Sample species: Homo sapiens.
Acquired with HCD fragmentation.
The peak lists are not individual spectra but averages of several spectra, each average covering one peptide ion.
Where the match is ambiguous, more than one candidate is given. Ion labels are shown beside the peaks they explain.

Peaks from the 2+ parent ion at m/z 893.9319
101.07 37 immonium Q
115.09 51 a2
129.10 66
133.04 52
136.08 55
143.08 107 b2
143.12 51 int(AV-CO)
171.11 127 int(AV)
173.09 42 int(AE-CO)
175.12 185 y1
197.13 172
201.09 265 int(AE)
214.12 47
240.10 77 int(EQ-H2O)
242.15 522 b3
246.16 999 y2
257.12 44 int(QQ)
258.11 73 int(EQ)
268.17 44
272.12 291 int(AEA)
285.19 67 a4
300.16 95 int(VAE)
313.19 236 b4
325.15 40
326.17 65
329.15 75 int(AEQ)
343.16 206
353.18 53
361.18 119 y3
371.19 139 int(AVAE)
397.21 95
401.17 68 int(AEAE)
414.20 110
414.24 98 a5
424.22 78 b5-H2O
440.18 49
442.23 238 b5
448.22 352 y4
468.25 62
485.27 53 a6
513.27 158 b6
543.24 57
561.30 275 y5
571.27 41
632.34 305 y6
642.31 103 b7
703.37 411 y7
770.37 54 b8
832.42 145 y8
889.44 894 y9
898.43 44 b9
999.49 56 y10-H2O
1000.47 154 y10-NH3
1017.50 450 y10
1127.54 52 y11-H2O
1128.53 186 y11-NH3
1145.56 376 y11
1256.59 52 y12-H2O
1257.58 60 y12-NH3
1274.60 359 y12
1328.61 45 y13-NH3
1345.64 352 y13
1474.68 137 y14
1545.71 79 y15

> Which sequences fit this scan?
AAVAEAEQQGEAALSDAR [99%]